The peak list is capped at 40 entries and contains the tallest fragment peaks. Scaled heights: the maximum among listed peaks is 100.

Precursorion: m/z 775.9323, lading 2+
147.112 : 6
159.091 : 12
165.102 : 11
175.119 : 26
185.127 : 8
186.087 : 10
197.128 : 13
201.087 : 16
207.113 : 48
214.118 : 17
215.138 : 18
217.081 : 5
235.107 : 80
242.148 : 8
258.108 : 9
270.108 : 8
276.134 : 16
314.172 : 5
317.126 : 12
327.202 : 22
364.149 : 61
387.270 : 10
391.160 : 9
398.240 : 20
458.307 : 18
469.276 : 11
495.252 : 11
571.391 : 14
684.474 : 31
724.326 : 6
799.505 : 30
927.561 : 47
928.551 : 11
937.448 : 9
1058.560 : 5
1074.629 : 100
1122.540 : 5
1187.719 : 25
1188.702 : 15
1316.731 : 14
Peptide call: YAEIFQDLLALVR, probability 0.99
Elemental formula: C73H115N17O20
Mass error: -0.2 ppm
Share of listed intensity explained: 68%
Backbone bonds with an ion: 10 of 12
Protein: Protein virilizer homolog (VIRMA, Q69YN4)
Species: Homo sapiens
What each peak is:
147.112 : 6 = unassigned
159.091 : 12 = unassigned
165.102 : 11 = unassigned
175.119 : 26 = y1
185.127 : 8 = internal-LA
186.087 : 10 = unassigned
197.128 : 13 = unassigned
201.087 : 16 = internal-AE
207.113 : 48 = a2
214.118 : 17 = unassigned
215.138 : 18 = unassigned
217.081 : 5 = unassigned
235.107 : 80 = b2
242.148 : 8 = unassigned
258.108 : 9 = unassigned
270.108 : 8 = unassigned
276.134 : 16 = internal-FQ
314.172 : 5 = internal-AEI
317.126 : 12 = unassigned
327.202 : 22 = unassigned
364.149 : 61 = b3
387.270 : 10 = y3
391.160 : 9 = internal-FQD
398.240 : 20 = unassigned
458.307 : 18 = y4
469.276 : 11 = unassigned
495.252 : 11 = unassigned
571.391 : 14 = y5
684.474 : 31 = y6
724.326 : 6 = unassigned
799.505 : 30 = y7
927.561 : 47 = y8
928.551 : 11 = unassigned
937.448 : 9 = unassigned
1058.560 : 5 = unassigned
1074.629 : 100 = y9
1122.540 : 5 = unassigned
1187.719 : 25 = y10
1188.702 : 15 = unassigned
1316.731 : 14 = unassigned

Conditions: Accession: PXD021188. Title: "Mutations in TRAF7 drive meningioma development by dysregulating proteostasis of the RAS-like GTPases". Sample origin: Homo sapiens. Recorded for this sample: material: primary meningeal cells; extract: tryptic digest, total proteome. Proteins were digested with trypsin. Mass spectrometer: Q Exactive HF.